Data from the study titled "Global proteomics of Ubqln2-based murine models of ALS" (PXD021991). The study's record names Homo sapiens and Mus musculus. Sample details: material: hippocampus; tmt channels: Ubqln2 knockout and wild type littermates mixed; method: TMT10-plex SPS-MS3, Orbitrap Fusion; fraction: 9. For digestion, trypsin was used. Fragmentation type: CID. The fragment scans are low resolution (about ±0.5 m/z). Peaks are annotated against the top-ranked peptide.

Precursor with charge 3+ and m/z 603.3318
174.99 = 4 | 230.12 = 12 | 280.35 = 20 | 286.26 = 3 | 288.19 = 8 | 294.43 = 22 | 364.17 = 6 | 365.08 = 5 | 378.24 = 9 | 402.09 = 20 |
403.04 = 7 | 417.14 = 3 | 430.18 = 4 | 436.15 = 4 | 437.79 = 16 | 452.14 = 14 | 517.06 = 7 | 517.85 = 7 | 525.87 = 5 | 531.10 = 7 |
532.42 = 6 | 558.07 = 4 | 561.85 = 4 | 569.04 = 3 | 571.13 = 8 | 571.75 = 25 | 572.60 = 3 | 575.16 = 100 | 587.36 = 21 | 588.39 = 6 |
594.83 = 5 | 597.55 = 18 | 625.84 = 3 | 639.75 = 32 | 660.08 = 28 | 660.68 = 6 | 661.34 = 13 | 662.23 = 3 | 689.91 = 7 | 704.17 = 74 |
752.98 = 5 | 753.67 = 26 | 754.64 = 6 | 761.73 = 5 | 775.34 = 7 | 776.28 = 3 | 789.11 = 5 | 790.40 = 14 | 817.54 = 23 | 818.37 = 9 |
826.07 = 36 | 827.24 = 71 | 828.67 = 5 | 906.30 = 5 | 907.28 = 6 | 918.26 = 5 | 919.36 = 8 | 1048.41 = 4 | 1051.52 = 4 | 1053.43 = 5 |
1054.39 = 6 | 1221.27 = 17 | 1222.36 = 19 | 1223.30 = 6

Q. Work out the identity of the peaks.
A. y1 +R = 174.99 | y3 +VQ = 402.09 | y4 +E = 531.10 | y5 +E = 660.08 | y6 +D = 775.34 | y7 +M = 906.30 | y8 +F = 1053.43 | y10 +PA = 1221.27 | b1 +[TMT6plex]-K[TMT6plex] = 587.36 | b1++ = 294.43 | b3++ +PA = 378.24 | b4++ +F = 452.14 | b5++ +M = 517.06 | b6++ +D = 575.16 | b7++ +E = 639.75 | b8++ +E = 704.17 | b9++ +V = 753.67 | b10++ +Q = 817.54 | parent-H2O+++ = 597.55 | y3 13C = 403.04 | b1 13C = 588.39 | y6 13C = 776.28

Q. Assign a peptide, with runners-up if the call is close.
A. [TMT6plex]-K[TMT6plex]PAFMDEEVQR
Assignment confidence: confident
Lower-ranked matches: nothing close

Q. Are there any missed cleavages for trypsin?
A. None present.

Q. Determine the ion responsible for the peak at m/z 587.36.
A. That's b1 at m/z 587.36, in other words the first residue (K), charge 1+.

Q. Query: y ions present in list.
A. y1, y3, y4, y5, y6, y7, y8 and y10.

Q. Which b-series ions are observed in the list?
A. b1, b3, b4, b5, b6, b7, b8, b9 and b10.